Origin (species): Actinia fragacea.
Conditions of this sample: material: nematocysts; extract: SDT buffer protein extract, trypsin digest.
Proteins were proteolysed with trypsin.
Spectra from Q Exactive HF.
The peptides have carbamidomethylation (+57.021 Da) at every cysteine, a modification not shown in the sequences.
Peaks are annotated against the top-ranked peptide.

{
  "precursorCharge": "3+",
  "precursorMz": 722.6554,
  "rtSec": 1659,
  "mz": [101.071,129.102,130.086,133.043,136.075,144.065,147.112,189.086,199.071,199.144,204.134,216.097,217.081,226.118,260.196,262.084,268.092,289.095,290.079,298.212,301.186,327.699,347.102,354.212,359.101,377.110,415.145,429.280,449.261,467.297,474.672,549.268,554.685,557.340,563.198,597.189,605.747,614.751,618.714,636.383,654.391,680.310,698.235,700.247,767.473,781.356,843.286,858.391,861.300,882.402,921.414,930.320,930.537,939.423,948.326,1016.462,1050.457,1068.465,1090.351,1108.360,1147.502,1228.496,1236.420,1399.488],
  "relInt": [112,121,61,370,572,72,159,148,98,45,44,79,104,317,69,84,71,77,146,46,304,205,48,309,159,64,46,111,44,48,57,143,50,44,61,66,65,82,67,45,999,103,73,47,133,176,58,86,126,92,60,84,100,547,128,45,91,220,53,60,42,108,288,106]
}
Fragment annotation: 654.391 is y6, 136.075 is imm. Y, 133.043 is imm. C(cam), 226.118 is PQ internal, 354.212 is PQK internal, 301.186 is y3, 1236.420 is b10, 327.699 is y6^2, 147.112 is y1, 767.473 is y7, 948.326 is b8, 861.300 is b7, 129.102 is y1-H2O, 101.071 is imm. Q, 429.280 is y4, 1399.488 is b11, 930.537 is y8, 930.320 is b8-H2O, 289.095 is CQ internal, 698.235 is b6, 618.714 is b10^2, 597.189 is b5, 130.086 is y1-NH3, 1108.360 is b9, 843.286 is b7-H2O, 474.672 is b8^2, 1090.351 is b9-H2O, 554.685 is b9^2, 467.297 is LPQK internal, 700.247 is b11^2, 204.134 is y2, 557.340 is y5
Match: DNDDHTYSCQYLPQKPGK, 99%
PTMs: only the fixed ones; Formula: C92H136N26O33S; Theoretical neutral mass: 2164.9484 Da; Precursor error: -1.9 ppm; Bond coverage: 13 of 17; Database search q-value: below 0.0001; From protein: Filamin-A-like (LOC116305872, A0A6P8IWE9); Position in protein: 319-336; Observed mass: 2164.944 Da; Residues whose order the peaks leave open: D1-H5
Likely co-fragmented peptide: VVVMGTPAEEGNGGK, 2+, precursor 722.86. Ions: 199.144 is b2, 298.212 is b3, 858.391 is y9, 1016.462 is y11, 1147.502 is y12